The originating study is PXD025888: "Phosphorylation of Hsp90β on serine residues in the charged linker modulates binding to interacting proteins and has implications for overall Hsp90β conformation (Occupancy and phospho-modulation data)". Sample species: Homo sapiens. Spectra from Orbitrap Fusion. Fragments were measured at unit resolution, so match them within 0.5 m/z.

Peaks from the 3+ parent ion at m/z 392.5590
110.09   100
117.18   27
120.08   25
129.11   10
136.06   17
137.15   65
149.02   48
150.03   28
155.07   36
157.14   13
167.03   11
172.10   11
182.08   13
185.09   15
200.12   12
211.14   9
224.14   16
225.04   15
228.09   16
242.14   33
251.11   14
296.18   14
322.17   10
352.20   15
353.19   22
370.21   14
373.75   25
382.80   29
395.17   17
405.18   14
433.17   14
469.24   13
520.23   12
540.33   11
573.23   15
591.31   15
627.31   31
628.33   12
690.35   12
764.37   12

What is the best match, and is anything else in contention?
VQALHSAVQSK[Label:13C(6)15N(2)]
P(correct): 0.99

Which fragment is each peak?
110.09: imm. H, 137.15: y1-H2O, 155.07: y1, 200.12: a2, 211.14: b2-NH3, 224.14: y2-H2O, 228.09: b2, 242.14: y2, 352.20: y3-H2O, 353.19: y3-NH3, 370.21: y3, 382.80: y7²⁺, 469.24: y4, 540.33: y5, 627.31: y6, 628.33: y6 iso1, 764.37: y7

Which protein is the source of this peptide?
Calpain-7 (CAPN7, Q9Y6W3), residues 64 to 74.

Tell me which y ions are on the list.
y1, y2, y3, y4, y5, y6 and y7.

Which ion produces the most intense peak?
m/z 110.09 represents imm. H, namely the immonium ion of histidine.

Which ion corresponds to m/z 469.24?
The signal at m/z 469.24 is annotated y4: the last 4 residues (VQSK), charge 1+.